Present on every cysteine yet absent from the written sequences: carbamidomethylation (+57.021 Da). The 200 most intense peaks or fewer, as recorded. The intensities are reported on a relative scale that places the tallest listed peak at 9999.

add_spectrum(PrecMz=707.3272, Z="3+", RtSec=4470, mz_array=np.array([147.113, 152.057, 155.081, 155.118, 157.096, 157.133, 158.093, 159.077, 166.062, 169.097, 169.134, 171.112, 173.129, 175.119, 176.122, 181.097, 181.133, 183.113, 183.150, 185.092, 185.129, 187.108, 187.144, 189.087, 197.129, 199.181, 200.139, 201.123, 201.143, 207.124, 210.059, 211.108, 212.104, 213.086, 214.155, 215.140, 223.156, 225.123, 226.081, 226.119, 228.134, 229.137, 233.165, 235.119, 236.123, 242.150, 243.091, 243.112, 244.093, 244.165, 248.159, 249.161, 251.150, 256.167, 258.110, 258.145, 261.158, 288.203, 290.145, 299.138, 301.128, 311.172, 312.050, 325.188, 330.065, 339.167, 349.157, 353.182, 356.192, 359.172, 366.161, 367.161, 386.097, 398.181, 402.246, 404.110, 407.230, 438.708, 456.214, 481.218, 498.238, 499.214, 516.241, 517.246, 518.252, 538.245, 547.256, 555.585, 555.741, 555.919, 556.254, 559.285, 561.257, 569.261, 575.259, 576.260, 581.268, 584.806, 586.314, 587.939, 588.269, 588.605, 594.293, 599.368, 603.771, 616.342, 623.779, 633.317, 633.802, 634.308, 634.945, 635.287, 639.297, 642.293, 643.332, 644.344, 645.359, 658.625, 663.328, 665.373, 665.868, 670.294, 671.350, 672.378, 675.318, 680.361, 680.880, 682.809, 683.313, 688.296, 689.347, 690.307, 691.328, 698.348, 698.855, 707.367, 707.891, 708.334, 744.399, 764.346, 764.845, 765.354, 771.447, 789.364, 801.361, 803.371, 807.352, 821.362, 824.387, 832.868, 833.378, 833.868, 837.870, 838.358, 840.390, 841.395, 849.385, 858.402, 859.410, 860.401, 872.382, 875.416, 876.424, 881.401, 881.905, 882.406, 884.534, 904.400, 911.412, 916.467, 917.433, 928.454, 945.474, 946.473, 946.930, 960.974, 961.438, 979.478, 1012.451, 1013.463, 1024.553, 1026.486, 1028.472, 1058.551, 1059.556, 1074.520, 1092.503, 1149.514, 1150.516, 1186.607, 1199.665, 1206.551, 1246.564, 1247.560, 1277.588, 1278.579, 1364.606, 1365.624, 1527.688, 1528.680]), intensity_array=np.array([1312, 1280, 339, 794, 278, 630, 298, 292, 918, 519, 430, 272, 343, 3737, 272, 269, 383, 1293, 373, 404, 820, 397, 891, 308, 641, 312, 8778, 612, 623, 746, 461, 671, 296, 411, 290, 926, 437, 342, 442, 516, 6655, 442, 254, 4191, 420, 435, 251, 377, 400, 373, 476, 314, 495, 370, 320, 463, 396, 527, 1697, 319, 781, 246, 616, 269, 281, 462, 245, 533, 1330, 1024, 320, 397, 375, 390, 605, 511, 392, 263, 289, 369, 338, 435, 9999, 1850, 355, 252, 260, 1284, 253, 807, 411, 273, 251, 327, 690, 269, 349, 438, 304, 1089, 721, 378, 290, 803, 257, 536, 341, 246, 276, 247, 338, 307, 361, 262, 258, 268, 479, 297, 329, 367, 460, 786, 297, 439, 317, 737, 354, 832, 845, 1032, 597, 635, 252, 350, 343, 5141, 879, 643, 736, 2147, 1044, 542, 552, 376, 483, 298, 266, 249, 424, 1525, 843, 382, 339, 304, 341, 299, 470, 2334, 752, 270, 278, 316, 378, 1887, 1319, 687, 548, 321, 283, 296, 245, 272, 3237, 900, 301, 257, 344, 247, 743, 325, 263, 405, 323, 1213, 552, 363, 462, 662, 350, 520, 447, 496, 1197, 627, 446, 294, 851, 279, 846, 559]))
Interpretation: NIMPHYSAGGPHGLGDPEDR
Reliability: 0.99
Mods: none | Precursor error: +2.7 ppm | Matched intensity: 50% | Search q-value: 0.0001 | Source protein: COX assembly mitochondrial protein (CELE_F01F1.2, Q19093) | Taxon: Caenorhabditis elegans
Fragment matches: 516.241 is y4, 200.139 is a2, 228.134 is b2, 235.119 is int(PH), 175.119 is y1, 858.402 is y8, 764.346 is y15²⁺, 881.401 is y17²⁺, 517.246 is y4 M+1, 290.145 is y2, 832.868 is y16²⁺, 881.905 is y17²⁺ M+1, 587.939 is y17³⁺, 764.845 is y15²⁺ M+1, 688.296 is y6, 359.172 is b3, 1364.606 is y14, 1527.688 is y15, 683.313 is y14²⁺ M+1, 682.809 is y14²⁺, 301.128 is int(HY), 859.410 is y8 M+1, 207.124 is int(PH-CO), 588.269 is y17³⁺ M+1, 575.259 is y11²⁺, 882.406 is y17²⁺ M+2, 211.108 is b2-NH3, 1149.514 is y11, 201.143 is a2 M+1, 1528.680 is y15 M+1, 765.354 is y15²⁺ M+2, 1206.551 is y12, 801.361 is y7, 1092.503 is y10, 1277.588 is y13, 229.137 is b2 M+1, 499.214 is y4-NH3, 236.123 is int(PH) M+1, 213.086 is int(DP), 556.254 is int(PHYSA), 185.092 is int(DP-CO), 398.181 is int(PHY), 588.605 is y17³⁺ M+2, 639.297 is y13²⁺, 518.252 is y4 M+2, 1150.516 is y11 M+1, 840.390 is y8-H2O, 155.081 is int(GP), 498.238 is y9²⁺, 1028.472 is b10, 366.161 is int(MPH), 946.930 is y18²⁺, 841.395 is y8-H2O M+1, 158.093 is y1-NH3, 212.104 is int(GGP), 159.077 is int(SA), 872.382 is y17-H2O²⁺, 176.122 is y1 M+1, 171.112 is int(GL), 603.771 is y12²⁺, 538.245 is y10-NH3²⁺

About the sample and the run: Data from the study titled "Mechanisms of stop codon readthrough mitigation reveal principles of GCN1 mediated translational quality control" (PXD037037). Species listed for the study: Caenorhabditis elegans and Homo sapiens. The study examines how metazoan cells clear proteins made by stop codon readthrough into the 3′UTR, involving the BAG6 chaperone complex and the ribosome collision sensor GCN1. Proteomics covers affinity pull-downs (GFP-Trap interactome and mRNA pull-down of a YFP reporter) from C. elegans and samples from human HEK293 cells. The proteins underwent trypsin digestion. Mass spectrometer: Q Exactive HF. Fragmentation method: HCD.